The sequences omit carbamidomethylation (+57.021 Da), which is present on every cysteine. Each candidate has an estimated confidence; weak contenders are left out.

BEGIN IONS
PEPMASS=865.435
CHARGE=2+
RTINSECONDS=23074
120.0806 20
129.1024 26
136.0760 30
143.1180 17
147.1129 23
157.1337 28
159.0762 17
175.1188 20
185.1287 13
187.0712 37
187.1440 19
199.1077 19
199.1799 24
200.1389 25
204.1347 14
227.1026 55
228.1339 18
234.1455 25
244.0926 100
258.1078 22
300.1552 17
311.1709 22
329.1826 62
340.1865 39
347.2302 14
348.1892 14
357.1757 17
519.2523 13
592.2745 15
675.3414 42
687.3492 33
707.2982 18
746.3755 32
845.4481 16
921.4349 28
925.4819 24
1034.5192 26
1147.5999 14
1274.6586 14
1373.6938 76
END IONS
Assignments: y1-H2O 129.1024, y1 147.1129, a2 159.0762, b2 187.0712, y2 204.1347, b3 244.0926, int EGL 300.1552, a4 329.1826, int LPE 340.1865, b4 357.1757, y5 592.2745, y12(2+) 687.3492, y6 707.2982, y8 921.4349, y9 1034.5192, y10 1147.5999, y12 1373.6938
Rank 1: GEGLPEILTIDSWDGK (almost certain, 99%)
Formula: C77H120N18O27
Monoisotopic mass: 1728.8570 Da
Explained intensity: 52%
Bonds covered: 10 of 15
Residues the ladder does not order: G1-E2, P5-E6, T9-I10, S12-D14

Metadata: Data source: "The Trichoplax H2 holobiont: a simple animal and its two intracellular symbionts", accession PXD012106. The sample under study is from Trichoplax sp. H2. The sample: material: whole animals. The protease used was trypsin. Acquired on Q Exactive with HCD.